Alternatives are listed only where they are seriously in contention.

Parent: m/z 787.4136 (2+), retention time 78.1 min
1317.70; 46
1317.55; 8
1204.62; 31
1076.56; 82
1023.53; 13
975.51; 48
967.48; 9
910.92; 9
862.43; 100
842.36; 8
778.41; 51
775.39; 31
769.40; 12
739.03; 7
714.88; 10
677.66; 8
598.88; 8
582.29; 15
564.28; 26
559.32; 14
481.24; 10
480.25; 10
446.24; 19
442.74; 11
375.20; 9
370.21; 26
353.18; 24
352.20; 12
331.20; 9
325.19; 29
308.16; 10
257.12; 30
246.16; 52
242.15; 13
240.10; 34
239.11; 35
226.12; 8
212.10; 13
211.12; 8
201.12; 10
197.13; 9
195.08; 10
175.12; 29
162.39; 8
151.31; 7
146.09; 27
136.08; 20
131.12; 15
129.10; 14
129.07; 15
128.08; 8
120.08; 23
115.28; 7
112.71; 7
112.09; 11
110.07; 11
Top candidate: QQLQTLSSELAEAR 0.99
Modified residues: none | Formula: C65H112N20O25 | Calculated monoisotopic mass: 1572.8107 Da | Precursor mass error: +1.2 ppm | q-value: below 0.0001 | Organism: Dicentrarchus labrax | Order not fixed by the main ion series: S8-E9
Ions assigned:
m/z 175.12: y_1
m/z 246.16: y_2
m/z 375.20: y_3
m/z 446.24: y_4
m/z 559.32: y_5
m/z 775.39: y_7
m/z 862.43: y_8
m/z 975.51: y_9
m/z 1076.56: y_10
m/z 1204.62: y_11
m/z 1317.70: y_12
m/z 257.12: b_2
m/z 370.21: b_3
m/z 714.88: y_13-17(2+)
m/z 239.11: b_2-18
m/z 240.10: b_2-17
m/z 352.20: b_3-18
m/z 353.18: b_3-17
m/z 480.25: b_4-18
m/z 481.24: b_4-17
m/z 582.29: b_5-17
m/z 778.41: precursor-18(2+)
m/z 201.12: int. LS
m/z 242.15: int. QL
m/z 112.09: imm R-17

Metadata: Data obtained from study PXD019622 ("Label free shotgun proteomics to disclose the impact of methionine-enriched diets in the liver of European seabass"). Taxon: Dicentrarchus labrax. Experimental condition: material: liver; time: 85 days of feeding. Proteins were proteolysed with trypsin. Instrument = Q Exactive.